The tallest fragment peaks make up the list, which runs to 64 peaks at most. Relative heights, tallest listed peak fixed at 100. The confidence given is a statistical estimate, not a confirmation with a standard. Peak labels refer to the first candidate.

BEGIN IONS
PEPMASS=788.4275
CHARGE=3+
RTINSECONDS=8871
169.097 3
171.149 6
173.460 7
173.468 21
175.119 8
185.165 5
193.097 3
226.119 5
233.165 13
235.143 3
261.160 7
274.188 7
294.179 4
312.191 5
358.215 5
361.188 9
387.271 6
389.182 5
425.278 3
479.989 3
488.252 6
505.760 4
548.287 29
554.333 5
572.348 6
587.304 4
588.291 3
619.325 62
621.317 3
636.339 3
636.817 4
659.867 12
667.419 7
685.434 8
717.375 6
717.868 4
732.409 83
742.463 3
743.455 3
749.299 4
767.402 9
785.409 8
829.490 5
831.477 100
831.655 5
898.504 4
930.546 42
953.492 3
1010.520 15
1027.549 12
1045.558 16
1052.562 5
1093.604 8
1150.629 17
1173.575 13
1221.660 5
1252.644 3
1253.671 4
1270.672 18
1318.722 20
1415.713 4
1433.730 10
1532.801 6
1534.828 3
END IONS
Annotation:
- int PA, 169.097
- y(1), 175.119
- int PAG, 226.119
- a(2), 233.165
- b(2), 261.160
- y(2), 274.188
- int PLT, 312.191
- b(3), 358.215
- y(3), 387.271
- int PAGY, 389.182
- int PLTL, 425.278
- int PAGYV, 488.252
- y(4), 548.287
- b(5)-H2O, 554.333
- b(5), 572.348
- y(5), 619.325
- y(12)^2+, 659.867
- b(6)-H2O, 667.419
- b(6), 685.434
- y(6), 732.409
- b(8), 829.490
- y(7), 831.477
- b(9)-H2O, 898.504
- y(8), 930.546
- b(10)-H2O, 1027.549
- b(10), 1045.558
- y(9), 1093.604
- y(10), 1150.629
- y(11), 1221.660
- b(13), 1270.672
- y(12), 1318.722
- b(14)-H2O, 1415.713
- b(14), 1433.730
- b(15), 1532.801
Matches:
* IFPLTLGSSEPAGYVVIAC[Carboxymethyl]LVR (99%)
Modifications: carboxymethylation on C19
Chemical formula: C109H175N25O31S
Theoretical neutral mass: 2362.2607 Da
Error: +0.0 ppm
Bonds covered: 17 of 21
Neutral mass: 2362.261 Da
Residues whose order the peaks leave open: I1-F2, L4-T5, G7-S8, S9-E10

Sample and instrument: Species: Sus scrofa. Sample conditions: material: vocal fold; treatment: decellularized. Digestion protease: trypsin. Instrument: Orbitrap Fusion.